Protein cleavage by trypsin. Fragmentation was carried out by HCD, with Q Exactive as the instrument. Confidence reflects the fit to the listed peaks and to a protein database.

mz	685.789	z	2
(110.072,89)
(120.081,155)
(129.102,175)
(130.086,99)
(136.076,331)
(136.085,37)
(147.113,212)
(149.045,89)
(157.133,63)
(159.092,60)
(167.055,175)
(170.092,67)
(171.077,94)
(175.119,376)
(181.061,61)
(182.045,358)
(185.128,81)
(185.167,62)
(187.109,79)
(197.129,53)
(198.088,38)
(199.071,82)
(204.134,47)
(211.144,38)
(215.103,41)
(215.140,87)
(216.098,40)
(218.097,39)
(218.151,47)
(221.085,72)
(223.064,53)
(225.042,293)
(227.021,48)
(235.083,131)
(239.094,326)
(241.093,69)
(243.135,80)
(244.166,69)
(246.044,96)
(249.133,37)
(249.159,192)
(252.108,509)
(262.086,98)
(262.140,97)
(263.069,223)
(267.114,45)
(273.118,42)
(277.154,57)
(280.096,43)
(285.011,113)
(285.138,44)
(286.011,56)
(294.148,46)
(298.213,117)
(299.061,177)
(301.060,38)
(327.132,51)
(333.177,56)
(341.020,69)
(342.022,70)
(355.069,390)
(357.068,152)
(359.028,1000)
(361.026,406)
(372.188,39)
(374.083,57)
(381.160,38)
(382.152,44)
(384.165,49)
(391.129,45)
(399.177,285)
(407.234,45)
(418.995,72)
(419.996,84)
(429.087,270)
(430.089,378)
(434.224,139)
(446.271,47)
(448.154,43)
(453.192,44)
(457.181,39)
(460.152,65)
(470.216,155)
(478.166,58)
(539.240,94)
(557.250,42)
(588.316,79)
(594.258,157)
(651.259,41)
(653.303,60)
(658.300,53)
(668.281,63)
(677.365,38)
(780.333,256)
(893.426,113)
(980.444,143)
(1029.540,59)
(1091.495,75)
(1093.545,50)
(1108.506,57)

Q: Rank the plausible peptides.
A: DM(+15.99)QSIWC(+57.02)TADK (prob. 99%)

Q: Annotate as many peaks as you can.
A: 129.102 [y1-18] | 130.086 [y1-17] | 147.113 [y1] | 159.092 [imm(W)] | 199.071 [b2-64] | 262.140 [y2] | 263.069 [b2] | 327.132 [b3-64] | 333.177 [y3] | 382.152 [y6-17^2] | 391.129 [b3] | 434.224 [y4] | 460.152 [b4-18] | 478.166 [b4] | 594.258 [y5] | 780.333 [y6] | 893.426 [y7] | 980.444 [y8] | 1091.495 [y9-17] | 1108.506 [y9]

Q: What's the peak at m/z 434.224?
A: The peak at m/z 434.224 is y4: the last 4 residues (TADK), charge 1+.

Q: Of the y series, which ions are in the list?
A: y1, y2, y3, y4, y5, y6, y7, y8 and y9.